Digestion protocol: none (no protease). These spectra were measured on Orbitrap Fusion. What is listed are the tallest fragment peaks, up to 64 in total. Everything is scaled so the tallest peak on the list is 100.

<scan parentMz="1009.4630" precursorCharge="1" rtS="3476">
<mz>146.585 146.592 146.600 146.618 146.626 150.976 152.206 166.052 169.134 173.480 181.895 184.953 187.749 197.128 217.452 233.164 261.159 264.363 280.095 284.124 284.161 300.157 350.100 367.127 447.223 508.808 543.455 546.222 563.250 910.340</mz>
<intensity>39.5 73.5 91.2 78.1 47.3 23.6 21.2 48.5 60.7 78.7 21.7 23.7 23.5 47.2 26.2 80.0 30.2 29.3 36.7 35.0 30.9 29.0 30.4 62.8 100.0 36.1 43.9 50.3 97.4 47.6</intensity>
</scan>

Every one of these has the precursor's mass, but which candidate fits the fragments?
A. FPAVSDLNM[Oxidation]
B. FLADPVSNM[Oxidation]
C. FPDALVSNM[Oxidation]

B; FLADPVSNM[Oxidation]. Match counts for b and y ions: 2 for A, 6 for B and 3 for C.

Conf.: high, 99%
Assignments:
447.223,b4
563.250,y5
233.164,a2
367.127,y3
546.222,y5-NH3
166.052,y1
280.095,y2
284.124,internal ADP
284.161,internal PVS
261.159,b2
300.157,internal LAD